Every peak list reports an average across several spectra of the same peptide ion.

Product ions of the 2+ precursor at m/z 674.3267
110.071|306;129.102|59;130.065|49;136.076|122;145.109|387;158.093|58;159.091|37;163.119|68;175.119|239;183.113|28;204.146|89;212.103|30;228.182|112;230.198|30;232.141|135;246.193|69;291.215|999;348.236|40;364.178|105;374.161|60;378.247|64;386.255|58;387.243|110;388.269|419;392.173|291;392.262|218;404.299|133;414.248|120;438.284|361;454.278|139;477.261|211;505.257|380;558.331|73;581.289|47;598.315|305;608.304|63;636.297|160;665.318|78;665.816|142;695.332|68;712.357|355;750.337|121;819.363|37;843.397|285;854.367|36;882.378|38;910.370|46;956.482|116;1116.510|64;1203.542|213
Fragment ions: 291.215 = y1; 438.284 = y2; 598.315 = y3; 712.357 = y4; 843.397 = y5; 956.482 = y6; 1116.510 = y7; 232.141 = b1; 392.173 = b2; 505.257 = b3; 636.297 = b4; 750.337 = b5; 910.370 = b6; 581.289 = y3-NH3; 695.332 = y4-NH3; 374.161 = b2-H2O; 204.146 = a1; 364.178 = a2; 477.261 = a3; 608.304 = a4; 882.378 = a6; 665.318 = parent-H2O(2+); 665.816 = parent-NH3(2+); 145.109 = cleaved tag
Matches:
1. (itraq4)-SC(cam)LMNC(cam)FK(itraq4) (prob. 0.99)
Intensity explained: 63%
Backbone bonds with an ion: 7 of 7
Order taken from the database: none

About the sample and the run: This sample is of Plasmodium falciparum origin. Ion dissociation was performed by HCD.